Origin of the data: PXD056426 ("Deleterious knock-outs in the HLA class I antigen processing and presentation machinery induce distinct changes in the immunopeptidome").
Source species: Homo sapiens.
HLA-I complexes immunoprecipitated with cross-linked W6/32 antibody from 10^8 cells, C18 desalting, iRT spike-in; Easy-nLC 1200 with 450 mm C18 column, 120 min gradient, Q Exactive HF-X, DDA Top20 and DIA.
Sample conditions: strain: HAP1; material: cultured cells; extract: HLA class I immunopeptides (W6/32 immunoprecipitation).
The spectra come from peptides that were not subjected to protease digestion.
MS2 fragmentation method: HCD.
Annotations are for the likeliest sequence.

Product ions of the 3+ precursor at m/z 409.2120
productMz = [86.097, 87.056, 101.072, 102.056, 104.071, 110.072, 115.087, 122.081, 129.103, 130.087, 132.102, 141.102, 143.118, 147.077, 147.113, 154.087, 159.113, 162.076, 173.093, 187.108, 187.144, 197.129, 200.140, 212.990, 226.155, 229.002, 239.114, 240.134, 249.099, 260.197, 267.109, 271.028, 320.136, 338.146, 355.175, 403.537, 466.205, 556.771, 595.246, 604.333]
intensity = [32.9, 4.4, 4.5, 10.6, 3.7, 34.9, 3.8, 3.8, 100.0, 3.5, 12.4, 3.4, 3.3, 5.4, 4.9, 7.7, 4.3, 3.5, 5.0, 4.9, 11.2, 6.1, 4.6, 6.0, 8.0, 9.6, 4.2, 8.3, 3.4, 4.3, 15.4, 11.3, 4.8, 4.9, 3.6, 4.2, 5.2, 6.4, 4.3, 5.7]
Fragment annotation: y1 132.102, y2 260.197, b2 267.109, b3 338.146, b4 466.205, b5 595.246, b2-H2O 249.099, b3-H2O 320.136, a2 239.114, parent-NH3(3+) 403.537, imm L/I 86.097, imm N 87.056, imm Q 101.072, imm E 102.056, imm H 110.072
Proposed peptides:
1) HEAQEKNEKL - firm, 99%
Mods: none
Explained intensity: 39%
Backbone bonds with an ion: 6 of 9
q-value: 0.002
Species: Homo sapiens
Observed mass: 1224.614 Da
Order taken from the database: H1-E2, K6-E8